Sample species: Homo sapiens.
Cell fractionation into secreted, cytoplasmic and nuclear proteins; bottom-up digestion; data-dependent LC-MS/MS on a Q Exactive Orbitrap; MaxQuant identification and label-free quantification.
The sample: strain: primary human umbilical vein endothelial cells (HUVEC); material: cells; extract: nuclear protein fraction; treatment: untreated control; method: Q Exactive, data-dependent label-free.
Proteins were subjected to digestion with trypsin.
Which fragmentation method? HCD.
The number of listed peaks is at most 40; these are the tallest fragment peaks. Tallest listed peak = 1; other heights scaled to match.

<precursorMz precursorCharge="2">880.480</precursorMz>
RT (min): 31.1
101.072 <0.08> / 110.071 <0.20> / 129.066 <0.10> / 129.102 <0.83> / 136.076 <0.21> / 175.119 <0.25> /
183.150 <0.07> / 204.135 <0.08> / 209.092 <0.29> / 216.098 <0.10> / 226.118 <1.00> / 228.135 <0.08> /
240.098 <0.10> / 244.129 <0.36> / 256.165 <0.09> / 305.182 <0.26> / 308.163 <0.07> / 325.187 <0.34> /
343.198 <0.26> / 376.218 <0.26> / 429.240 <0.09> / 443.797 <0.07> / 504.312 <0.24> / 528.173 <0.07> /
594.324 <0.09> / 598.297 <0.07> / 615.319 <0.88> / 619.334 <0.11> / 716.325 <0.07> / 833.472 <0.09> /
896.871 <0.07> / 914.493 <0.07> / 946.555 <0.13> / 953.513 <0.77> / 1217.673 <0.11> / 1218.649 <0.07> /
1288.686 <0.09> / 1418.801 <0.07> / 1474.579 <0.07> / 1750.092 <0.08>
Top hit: DKVQAGDVITIDKATGK selected as M+1 (confidence 0.70) / DKVQ[+0.9840]AGDVITIDKATGK (confidence 0.20)
Annotation (top candidate):
- 204.135: y2 +GK
- 305.182: y3 +T
- 376.218: y4 +A
- 504.312: y5 +K
- 619.334: y6 +D
- 833.472: y8 +TI
- 946.555: y9 +I
- 1217.673: y12 +GDV
- 244.129: b2 +DK
- 343.198: b3 +V
- 129.102: y1-H2O
- 226.118: b2-H2O
- 325.187: b3-H2O
- 101.072: Q immonium